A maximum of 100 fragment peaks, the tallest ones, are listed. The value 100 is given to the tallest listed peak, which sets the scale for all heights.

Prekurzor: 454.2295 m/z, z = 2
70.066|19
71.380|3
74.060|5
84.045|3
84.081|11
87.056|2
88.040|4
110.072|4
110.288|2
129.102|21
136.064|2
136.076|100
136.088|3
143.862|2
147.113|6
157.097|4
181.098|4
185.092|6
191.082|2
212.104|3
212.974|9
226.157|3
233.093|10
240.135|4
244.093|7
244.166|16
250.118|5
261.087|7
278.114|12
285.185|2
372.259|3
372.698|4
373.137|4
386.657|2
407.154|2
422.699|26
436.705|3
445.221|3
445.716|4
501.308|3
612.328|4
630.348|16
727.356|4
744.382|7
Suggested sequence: YNEEKPK [99%]
Modifications: none
Elemental formula: C40H62N10O14
Calculated mass: 906.4447 Da
Precursor error: -0.3 ppm
Matched intensity: 73%
Backbone bonds with an ion: 6 of 6
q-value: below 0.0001
Source protein: Catalase (CAT, P00432)
Protein positions: 500-506
Observed mass: 906.444 Da
Order not shown by the fragments: none
Peaks accounted for: 147.113 [y1], 244.166 [y2], 372.259 [y3], 501.308 [y4], 630.348 [y5], 744.382 [y6], 372.698 [y6^2+], 278.114 [b2], 407.154 [b3], 129.102 [y1-H2O], 226.157 [y2-H2O], 612.328 [y5-H2O], 727.356 [y6-NH3], 261.087 [b2-NH3], 250.118 [a2], 445.221 [p-H2O^2+], 445.716 [p-NH3^2+], 244.093 [internal NE], 373.137 [internal NEE], 70.066 [imm. P], 84.045 [imm. E-H2O], 84.081 [imm. K-NH3], 87.056 [imm. N], 136.076 [imm. Y]

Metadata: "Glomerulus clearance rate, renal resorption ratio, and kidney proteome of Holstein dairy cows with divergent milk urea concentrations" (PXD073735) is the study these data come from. The origin of the sample is Bos taurus. Sample details: strain: German Holstein; material: kidney cortex and medulla; medium: total mixed ration, 15% crude protein. Proteins were proteolysed with trypsin. Instrument used: Q Exactive HF.